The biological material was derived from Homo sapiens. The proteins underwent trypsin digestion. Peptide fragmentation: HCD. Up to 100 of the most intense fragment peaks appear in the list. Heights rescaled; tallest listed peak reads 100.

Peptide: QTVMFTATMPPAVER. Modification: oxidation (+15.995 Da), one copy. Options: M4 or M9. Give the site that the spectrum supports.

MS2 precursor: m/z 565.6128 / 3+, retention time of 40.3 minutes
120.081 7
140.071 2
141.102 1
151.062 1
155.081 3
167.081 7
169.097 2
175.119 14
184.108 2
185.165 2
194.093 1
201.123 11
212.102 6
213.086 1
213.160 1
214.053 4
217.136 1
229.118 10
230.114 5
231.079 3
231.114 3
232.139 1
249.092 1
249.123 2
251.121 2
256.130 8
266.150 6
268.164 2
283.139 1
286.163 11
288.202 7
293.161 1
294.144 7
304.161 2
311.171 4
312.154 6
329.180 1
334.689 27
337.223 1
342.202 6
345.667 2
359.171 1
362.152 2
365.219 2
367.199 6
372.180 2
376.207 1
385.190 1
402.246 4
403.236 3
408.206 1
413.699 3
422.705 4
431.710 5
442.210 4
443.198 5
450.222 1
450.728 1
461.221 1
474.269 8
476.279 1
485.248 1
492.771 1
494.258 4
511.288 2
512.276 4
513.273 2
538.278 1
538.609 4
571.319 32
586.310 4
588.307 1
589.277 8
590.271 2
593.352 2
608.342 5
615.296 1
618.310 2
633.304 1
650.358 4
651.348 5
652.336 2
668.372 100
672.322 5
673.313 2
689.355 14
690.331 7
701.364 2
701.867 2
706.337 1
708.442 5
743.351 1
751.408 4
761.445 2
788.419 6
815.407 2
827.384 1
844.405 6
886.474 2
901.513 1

The site turns out to be M9: QTVMFTATM[Oxidation]PPAVER. y9++ at 494.258, y11++ at 618.310 and y7 at 815.407 will fit M9 but will not fit M4.

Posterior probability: 0.99
Marked peaks:
668.372 y6
571.319 y5
334.689 y6++
175.119 y1
286.163 y5++
201.123 internal-TV
229.118 internal-VE
589.277 b5-H2O
474.269 y4
690.331 b6-H2O
120.081 imm(F)
212.102 b2-H2O
312.154 b3-NH3
266.150 internal-PPA
651.348 y6-NH3
230.114 b2
443.198 b4-NH3
442.210 b4-H2O
650.358 y6-H2O
586.310 y11-CH4SO++
751.408 y7-CH4SO
311.171 b3-H2O
494.258 y9++
231.114 internal-VM
231.079 internal-TM[Oxidation]-H2O
403.236 y3
268.164 internal-PAV
169.097 internal-PA
249.123 internal-FT
815.407 y7
365.219 internal-PPAV
618.310 y11++
304.161 y2
590.271 b5-NH3
376.207 y7-CH4SO++
213.086 b2-NH3
485.248 y9-H2O++
141.102 internal-PA-CO
249.092 internal-TM[Oxidation]
329.180 b3
450.222 y8-NH3++
408.206 y7++